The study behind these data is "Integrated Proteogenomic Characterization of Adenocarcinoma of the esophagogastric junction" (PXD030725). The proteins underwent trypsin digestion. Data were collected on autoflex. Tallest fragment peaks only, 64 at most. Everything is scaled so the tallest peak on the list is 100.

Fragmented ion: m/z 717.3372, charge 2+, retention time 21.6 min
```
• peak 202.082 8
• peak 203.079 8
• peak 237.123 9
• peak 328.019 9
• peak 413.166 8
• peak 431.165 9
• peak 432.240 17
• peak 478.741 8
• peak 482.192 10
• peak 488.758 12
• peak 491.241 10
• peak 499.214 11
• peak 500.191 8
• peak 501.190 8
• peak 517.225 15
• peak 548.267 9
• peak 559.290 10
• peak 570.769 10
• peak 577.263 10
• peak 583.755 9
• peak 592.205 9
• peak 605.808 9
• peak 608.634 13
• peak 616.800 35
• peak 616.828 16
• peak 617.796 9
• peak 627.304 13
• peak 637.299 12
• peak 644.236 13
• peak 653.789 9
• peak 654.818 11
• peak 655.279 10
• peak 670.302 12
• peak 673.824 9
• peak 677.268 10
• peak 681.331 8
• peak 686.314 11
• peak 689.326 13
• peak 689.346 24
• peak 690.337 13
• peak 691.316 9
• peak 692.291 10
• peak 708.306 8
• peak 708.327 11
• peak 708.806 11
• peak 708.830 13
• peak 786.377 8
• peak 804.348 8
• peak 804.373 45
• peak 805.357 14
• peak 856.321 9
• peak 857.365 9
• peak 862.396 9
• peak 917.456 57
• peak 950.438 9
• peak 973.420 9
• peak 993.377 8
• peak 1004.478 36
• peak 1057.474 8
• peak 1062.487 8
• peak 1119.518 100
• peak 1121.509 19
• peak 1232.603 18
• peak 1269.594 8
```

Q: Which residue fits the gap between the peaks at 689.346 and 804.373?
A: A gap of 115.027 fits aspartate (D), residue mass 115.027.

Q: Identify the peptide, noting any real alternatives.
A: SNLN(+0.98)SLDEQEGVK
Estimated confidence: 99%

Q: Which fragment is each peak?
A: 1119.518 (y10) | 917.456 (y8) | 804.373 (y7) | 616.800 (y11++) | 689.346 (y6) | 1232.603 (y11) | 432.240 (y4) | 517.225 (b5) | 708.830 (parent-NH3++) | 499.214 (b5-H2O) | 673.824 (y12++) | 202.082 (b2) | 413.166 (b4-NH3)

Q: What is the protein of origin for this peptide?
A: Gamma-glutamylcyclotransferase (GGCT, O75223), residues 89 to 101.